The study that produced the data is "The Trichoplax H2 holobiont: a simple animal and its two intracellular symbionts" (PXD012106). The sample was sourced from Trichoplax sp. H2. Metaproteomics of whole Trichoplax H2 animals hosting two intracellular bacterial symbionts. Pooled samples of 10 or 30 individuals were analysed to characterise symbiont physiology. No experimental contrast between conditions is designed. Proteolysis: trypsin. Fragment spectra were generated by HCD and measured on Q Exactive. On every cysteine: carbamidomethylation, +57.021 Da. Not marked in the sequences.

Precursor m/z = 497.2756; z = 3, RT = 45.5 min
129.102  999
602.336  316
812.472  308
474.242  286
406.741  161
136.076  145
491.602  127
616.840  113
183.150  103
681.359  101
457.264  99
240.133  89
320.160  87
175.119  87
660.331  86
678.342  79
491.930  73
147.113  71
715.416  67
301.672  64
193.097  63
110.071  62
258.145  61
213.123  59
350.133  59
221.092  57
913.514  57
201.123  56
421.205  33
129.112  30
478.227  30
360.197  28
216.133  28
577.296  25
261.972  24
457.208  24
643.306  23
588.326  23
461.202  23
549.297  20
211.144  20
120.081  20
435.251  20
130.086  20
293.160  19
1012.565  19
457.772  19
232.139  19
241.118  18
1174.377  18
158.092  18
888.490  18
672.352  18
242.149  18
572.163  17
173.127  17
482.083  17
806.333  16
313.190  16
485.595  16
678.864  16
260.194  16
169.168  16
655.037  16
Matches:
- KEGYVTPIKNQGR 0.99
PTMs: none | Molecular formula: C65H108N20O20 | Monoisotopic mass: 1488.8049 Da | Mass error: +0.1 ppm | Share of listed intensity explained: 65% | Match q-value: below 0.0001 | From protein: Cathepsin L (TRIADDRAFT_35658, B3RS81) | Location: 117-129
Peak identities: 602.336 = y5, 812.472 = y7, 474.242 = y4, 406.741 = y7++, 136.076 = imm Y, 491.602 = precursor-NH3+++, 616.840 = y11++, 183.150 = int. PI-CO, 681.359 = y12++, 457.264 = y8++, 240.133 = b2-H2O, 320.160 = int. GYV, 175.119 = y1, 660.331 = b6-H2O, 678.342 = b6, 715.416 = y6, 301.672 = y5++, 193.097 = int. GY-CO, 258.145 = b2, 350.133 = int. EGY, 221.092 = int. GY, 913.514 = y8, 201.123 = int. VT, 421.205 = int. GYVT, 129.112 = imm R, 478.227 = b4, 360.197 = y3, 577.296 = b5, 457.208 = y4-NH3, 588.326 = y10++, 461.202 = b4-NH3, 211.144 = int. PI, 293.160 = y5-NH3++, 232.139 = y2, 241.118 = b2-NH3, 158.092 = y1-NH3, 888.490 = b8, 672.352 = y12-H2O++, 173.127 = int. VT-CO